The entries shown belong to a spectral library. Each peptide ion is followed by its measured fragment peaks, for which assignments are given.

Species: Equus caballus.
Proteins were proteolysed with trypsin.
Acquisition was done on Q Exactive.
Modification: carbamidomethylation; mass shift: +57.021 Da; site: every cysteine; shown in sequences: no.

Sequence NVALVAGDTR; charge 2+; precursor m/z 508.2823
{102.056, 2}
{110.072, 7}
{112.088, 2} = imm. R-NH3
{113.072, 2}
{115.087, 2}
{116.071, 1}
{120.081, 2}
{124.076, 2}
{127.087, 15}
{129.103, 6}
{130.087, 3}
{136.076, 3}
{141.103, 19}
{143.118, 4} = internal VA-CO
{144.077, 2}
{147.113, 3}
{157.134, 6} = internal AL-CO
{158.093, 7} = y(1)-NH3
{169.098, 22}
{171.113, 4} = internal VA
{175.119, 15} = y(1)
{181.097, 2}
{185.129, 9} = internal AL
{185.165, 3} = internal LV-CO
{186.124, 100} = a(2)
{187.121, 1}
{187.145, 3}
{197.093, 5} = b(2)-NH3
{213.160, 2} = internal LV
{214.119, 59} = b(2)
{215.139, 2}
{226.119, 5}
{232.141, 4}
{239.176, 2}
{241.130, 2}
{244.094, 2} = internal AGD
{257.161, 3} = a(3)
{258.156, 1} = y(2)-H2O
{259.141, 8} = y(2)-NH3
{266.187, 1}
{267.146, 3} = b(3)-H2O
{268.130, 5} = b(3)-NH3
{274.104, 1} = internal GDT
{276.167, 93} = y(2)
{284.197, 5} = internal VAL
{285.156, 36} = b(3)
{294.182, 1}
{313.188, 1}
{343.162, 1} = internal VAGD
{345.142, 2} = internal AGDT
{355.234, 1} = internal ALVA
{374.167, 2} = y(3)-NH3
{391.194, 1} = y(3)
{398.241, 3} = b(4)
{431.189, 4} = y(4)-NH3
{448.216, 7} = y(4)
{502.226, 3} = y(5)-NH3
{519.253, 21} = y(5)
{618.322, 24} = y(6)
{731.406, 18} = y(7)
{802.443, 41} = y(8)
{911.497, 5}
Est. probability: 0.99